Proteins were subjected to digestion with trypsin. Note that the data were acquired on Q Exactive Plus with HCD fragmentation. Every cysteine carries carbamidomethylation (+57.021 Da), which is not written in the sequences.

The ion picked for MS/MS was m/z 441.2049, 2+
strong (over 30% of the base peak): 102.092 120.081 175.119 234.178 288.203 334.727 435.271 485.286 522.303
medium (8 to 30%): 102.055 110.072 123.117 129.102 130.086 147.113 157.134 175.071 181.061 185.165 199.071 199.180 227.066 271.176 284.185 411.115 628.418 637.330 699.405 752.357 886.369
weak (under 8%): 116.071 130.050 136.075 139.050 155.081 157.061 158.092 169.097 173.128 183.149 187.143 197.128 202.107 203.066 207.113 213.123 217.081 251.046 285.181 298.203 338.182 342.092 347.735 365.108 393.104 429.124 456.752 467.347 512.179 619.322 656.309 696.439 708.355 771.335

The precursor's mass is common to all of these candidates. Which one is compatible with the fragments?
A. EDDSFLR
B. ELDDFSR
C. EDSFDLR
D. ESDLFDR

A, EDDSFLR.

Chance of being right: 99%
Labelled peaks:
* 175.119 = y1
* 288.203 = y2
* 435.271 = y3
* 522.303 = y4
* 637.330 = y5
* 752.357 = y6
* 158.092 = y1-NH3
* 271.176 = y2-NH3
* 619.322 = y5-H2O
* 227.066 = b2-H2O
* 342.092 = b3-H2O
* 429.124 = b4-H2O
* 102.055 = a1
* 217.081 = a2
* 120.081 = immonium F